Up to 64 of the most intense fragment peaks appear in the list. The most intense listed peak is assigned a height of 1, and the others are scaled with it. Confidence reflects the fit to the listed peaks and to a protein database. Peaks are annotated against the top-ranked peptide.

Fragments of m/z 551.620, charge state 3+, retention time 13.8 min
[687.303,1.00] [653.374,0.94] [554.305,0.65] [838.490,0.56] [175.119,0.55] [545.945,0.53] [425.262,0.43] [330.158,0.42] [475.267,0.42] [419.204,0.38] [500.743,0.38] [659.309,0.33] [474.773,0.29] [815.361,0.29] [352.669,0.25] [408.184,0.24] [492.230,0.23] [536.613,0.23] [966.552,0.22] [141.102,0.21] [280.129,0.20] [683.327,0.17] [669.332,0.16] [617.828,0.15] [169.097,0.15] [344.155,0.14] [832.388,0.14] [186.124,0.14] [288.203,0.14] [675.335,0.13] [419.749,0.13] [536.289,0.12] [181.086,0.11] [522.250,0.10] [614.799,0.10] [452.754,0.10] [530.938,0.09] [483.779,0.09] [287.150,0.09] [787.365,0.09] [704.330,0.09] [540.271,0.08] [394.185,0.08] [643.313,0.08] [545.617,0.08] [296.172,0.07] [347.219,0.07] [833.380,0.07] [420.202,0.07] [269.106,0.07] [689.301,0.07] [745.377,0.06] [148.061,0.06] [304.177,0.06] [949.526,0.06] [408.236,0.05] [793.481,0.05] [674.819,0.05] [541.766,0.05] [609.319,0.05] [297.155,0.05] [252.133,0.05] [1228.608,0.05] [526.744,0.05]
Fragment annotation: y1+ +R = 175.119 | y2+ +I = 288.203 | y3+ +H = 425.262 | y4+ +E = 554.305 | y5+ +V = 653.374 | y6+ +K(+57.02) = 838.490 | y6++ = 419.749 | y7+ +Q = 966.552 | y7++ = 483.779 | y9++ +MH = 617.828 | y10++ +D = 675.335 | b2+ +FR = 304.177 | b3+ +D = 419.204 | b5+ +MH = 687.303 | b5++ = 344.155 | b6+ +Q = 815.361 | b6++ = 408.184 | b7++ +K(+57.02) = 500.743 | b9++ +VE = 614.799 | b10++ +H = 683.327 | y3-NH3+ = 408.236 | y4-H2O+ = 536.289 | y7-NH3+ = 949.526 | y7-H2O++ = 474.773 | y7-NH3++ = 475.267 | y9-NH3++ = 609.319 | b2-NH3+ = 287.150 | b7-NH3++ = 492.230 | b8-NH3++ = 541.766 | b10-NH3++ = 674.819 | a5+ = 659.309 | a6+ = 787.365 | p-H2O+++ = 545.617 | p-NH3+++ = 545.945 | int. MH = 269.106
Best match: FRDMHQK(+57.02)VEHIR
Certainty: uncertain, 45%
Other candidates: FRDMHQK(+57.02)VEHLR (uncertain, 45%)
Leucine and isoleucine cannot be told apart here.
Observed mass: 1651.838 Da

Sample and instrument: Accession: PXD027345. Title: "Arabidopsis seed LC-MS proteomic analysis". Source species: Arabidopsis thaliana. Conditions of this sample: strain: Columbia-0; material: germinating seeds; genotype: wild type; extract: total protein, chloroform/methanol precipitation, tryptic digest. Proteolysis: trypsin. These are HCD spectra acquired on Q Exactive HF.